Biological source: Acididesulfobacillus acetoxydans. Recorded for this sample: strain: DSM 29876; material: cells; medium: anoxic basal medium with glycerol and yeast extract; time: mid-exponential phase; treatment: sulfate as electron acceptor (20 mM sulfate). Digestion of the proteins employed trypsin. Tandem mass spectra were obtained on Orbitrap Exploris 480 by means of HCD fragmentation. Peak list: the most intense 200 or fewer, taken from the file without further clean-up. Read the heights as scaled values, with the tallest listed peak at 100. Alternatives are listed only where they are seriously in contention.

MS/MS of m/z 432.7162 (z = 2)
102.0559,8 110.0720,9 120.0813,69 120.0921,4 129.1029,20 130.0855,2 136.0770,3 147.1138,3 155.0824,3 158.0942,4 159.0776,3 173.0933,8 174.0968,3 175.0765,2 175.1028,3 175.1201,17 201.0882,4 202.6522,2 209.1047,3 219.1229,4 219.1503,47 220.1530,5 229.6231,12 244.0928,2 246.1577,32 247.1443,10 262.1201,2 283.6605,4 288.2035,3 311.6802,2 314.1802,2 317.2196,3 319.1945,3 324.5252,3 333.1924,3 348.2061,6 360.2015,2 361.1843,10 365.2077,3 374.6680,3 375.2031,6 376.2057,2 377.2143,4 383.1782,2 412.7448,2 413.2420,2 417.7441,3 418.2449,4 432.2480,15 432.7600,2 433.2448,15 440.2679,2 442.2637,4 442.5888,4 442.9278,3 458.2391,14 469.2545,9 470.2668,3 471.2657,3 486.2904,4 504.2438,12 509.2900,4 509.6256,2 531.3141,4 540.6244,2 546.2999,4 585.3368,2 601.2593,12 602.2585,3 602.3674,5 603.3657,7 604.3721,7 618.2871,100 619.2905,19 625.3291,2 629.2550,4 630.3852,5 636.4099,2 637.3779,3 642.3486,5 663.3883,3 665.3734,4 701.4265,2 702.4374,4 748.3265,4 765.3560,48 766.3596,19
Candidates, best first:
1) VFNEEAR, 0.99
Chemical formula: C37H57N11O13; Precursor error: +4.8 ppm; Intensity explained: 62%; Protein: Chaperonin GroEL (groEL, A0A8S0XW11); Location: 6-12; Taxon: Acididesulfobacillus acetoxydans; Order not shown by the fragments: none
Annotation: 618.2871 y_5, 120.0813 imm F, 765.3560 y_6, 219.1503 a_2, 246.1577 y_2, 619.2905 y_5 isotope, 766.3596 y_6 isotope, 175.1201 y_1, 601.2593 b_5-H2O, 504.2438 y_4, 361.1843 b_3, 247.1443 b_2, 173.0933 int(EA-CO), 102.0559 imm E, 375.2031 y_3, 220.1530 a_2 isotope, 748.3265 y_6-NH3, 201.0882 int(EA), 158.0942 y_1-NH3, 333.1924 a_3, 602.2585 b_5-H2O isotope, 374.6680 y_6-NH3²⁺, 383.1782 y_6²⁺, 376.2057 y_3 isotope, 262.1201 int(FN), 244.0928 int(NE)